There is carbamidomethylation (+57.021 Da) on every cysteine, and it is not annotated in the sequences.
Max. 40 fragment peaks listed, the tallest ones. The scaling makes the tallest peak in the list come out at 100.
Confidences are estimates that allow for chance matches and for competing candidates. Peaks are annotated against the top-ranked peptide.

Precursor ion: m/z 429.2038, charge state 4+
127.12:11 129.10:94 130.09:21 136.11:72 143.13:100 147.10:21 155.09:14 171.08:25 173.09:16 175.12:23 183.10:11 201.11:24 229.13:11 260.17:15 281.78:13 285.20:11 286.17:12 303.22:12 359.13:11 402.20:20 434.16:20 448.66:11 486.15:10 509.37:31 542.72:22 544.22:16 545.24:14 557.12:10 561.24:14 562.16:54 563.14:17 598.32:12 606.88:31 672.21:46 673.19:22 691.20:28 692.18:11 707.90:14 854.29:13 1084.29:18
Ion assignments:
mz,ion
147.10,y1+ +K
303.22,y2+ +R
402.20,y3+ +V
562.16,y4+ +C
281.78,y4++
691.20,y5+ +E
854.29,y6+ +Y
1084.29,y8+ +DD
542.72,y8++
606.88,y9++ +K
672.21,y10++ +M
448.66,y10+++
707.90,y11++ +A
171.08,b2+ +AV
129.10,y1-H2O+
285.20,y2-H2O+
286.17,y2-NH3+
544.22,y4-H2O+
143.13,a2+
136.11,imm(Y)
563.14,y4+ iso1
692.18,y5+ iso1
Match: AVEAMKDDYECVRK [0.99]
Mods: only the fixed ones
Elemental formula: C71H116N20O25S2
Theoretical neutral mass: 1712.7862 Da
Mass error: -0.1 ppm
Bond coverage: 11 of 13
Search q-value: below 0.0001
Protein: Integrator complex subunit 4 (IntS4, Q9W3E1)
Measured neutral mass: 1712.786 Da
Residues whose order the peaks leave open: A1-V2

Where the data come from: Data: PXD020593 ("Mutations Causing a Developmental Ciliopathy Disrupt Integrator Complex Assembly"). The study covers Drosophila melanogaster and Homo sapiens. The sample: strain: S2. Proteolytic enzyme: trypsin. The measurements were made on Orbitrap Fusion. The fragment scans are low resolution (about ±0.5 m/z).